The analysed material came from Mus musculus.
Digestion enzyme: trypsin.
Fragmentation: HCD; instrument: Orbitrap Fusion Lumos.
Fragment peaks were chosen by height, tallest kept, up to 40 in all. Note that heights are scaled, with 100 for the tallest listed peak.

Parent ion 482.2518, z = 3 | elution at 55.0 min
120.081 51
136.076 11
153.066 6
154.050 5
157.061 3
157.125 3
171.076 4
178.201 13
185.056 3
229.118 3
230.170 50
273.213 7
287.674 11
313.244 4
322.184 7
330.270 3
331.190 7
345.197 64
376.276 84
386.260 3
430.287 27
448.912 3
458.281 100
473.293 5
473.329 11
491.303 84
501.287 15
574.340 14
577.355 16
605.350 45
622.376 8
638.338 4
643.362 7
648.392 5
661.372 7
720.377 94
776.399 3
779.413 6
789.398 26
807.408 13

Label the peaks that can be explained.
- 376.276: y1
- 491.303: y2
- 638.338: y3
- 345.197: b1
- 458.281: b2
- 605.350: b3
- 720.377: b4
- 807.408: b5
- 473.293: y2-H2O
- 574.340: y3-CH4SO
- 661.372: y4-CH4SO
- 776.399: y5-CH4SO
- 789.398: b5-H2O
- 430.287: a2
- 577.355: a3
- 779.413: a5
- 120.081: imm(F)
- 230.170: whole tag

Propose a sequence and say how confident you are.
[TMT6plex]-DLFDSM[Oxidation]DK[TMT6plex]
Estimated confidence: confident, 99%